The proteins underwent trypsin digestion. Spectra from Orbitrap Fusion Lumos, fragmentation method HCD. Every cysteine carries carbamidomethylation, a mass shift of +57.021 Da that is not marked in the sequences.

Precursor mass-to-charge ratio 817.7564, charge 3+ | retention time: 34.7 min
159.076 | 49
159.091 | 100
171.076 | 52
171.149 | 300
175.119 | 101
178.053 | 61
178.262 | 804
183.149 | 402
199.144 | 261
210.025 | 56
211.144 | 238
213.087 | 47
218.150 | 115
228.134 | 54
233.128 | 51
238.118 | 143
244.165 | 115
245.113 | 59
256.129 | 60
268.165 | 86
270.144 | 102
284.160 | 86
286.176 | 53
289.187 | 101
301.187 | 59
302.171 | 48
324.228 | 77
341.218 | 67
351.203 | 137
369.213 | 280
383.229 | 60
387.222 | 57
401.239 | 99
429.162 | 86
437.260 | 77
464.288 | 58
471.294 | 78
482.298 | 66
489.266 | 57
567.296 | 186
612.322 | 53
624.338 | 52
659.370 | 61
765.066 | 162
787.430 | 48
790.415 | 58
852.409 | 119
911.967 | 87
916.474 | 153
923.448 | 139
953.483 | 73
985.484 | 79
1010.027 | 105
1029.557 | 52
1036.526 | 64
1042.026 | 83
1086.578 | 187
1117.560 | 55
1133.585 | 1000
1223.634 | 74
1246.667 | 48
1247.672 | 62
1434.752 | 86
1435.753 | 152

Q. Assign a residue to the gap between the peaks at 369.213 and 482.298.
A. Taking the difference yields 113.085, in agreement with leucine or isoleucine (L/I), residue mass 113.084.

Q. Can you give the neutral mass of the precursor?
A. Mass (neutral) 2450.247 Da, computed as (m/z − 1.00728) × 3.

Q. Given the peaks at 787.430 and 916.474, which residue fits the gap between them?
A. The residue matching the gap of 129.044 is glutamate (E), residue mass 129.043.

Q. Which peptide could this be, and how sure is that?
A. GTPILM[Oxidation]KDINEHGIEQGLAEAAK
Confidence in the match: secure, 99%

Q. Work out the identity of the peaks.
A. b2 (159.076), y2 (218.150), a3 (228.134), b3-H2O (238.118), b3 (256.129), y3 (289.187), internal-PIL (324.228), a4 (341.218), b4-H2O (351.203), b4 (369.213), b5-H2O (464.288), b5 (482.298), y5 (489.266), y12++ (612.322), y7 (659.370), y21+++ (765.066), y8 (787.430), y17++ (911.967), y9 (916.474), y18-CH4SO++ (953.483), y18++ (985.484), y19-CH4SO++ (1010.027), y10 (1029.557), y19++ (1042.026), y11 (1086.578), b21++ (1117.560), y12 (1223.634)